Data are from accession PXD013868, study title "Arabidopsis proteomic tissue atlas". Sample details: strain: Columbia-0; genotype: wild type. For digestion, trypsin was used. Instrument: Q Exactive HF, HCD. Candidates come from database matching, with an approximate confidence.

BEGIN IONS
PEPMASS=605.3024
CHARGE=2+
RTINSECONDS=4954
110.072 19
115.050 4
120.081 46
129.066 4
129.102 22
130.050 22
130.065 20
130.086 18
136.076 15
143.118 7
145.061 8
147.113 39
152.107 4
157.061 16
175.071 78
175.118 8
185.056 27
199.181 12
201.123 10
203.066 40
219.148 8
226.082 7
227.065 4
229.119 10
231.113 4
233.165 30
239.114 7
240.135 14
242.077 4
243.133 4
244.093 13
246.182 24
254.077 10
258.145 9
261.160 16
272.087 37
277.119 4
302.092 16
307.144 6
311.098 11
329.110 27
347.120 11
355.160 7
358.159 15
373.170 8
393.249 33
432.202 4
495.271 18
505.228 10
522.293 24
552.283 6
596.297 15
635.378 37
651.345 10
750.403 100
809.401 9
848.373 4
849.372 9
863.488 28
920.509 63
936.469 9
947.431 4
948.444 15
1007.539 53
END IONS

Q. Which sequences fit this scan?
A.
  DSSGLDLEFVK, probability 0.99

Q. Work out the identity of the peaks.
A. 147.113 y1, 246.182 y2, 393.249 y3, 522.293 y4, 635.378 y5, 750.403 y6, 863.488 y7, 920.509 y8, 1007.539 y9, 203.066 b2, 347.120 b4, 129.102 y1-H2O, 130.086 y1-NH3, 495.271 y9-H2O^2+, 185.056 b2-H2O, 272.087 b3-H2O, 329.110 b4-H2O, 175.071 a2, 596.297 p-H2O^2+, 145.061 int SG, 201.123 int LD-CO, 229.119 int LD, 240.135 int SGL-H2O, 243.133 int LE, 258.145 int SGL, 277.119 int EF, 358.159 int DLE, 373.170 int SGLD, 505.228 int DLEF, 120.081 immonium F

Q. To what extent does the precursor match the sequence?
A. The calculated m/z equals 605.3035; accordingly, the error equals -1.8 ppm.

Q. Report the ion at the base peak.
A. You are looking at y6 at m/z 750.403, which corresponds to the last 6 residues (DLEFVK), charge 1+.

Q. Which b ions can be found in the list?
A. b2 and b4.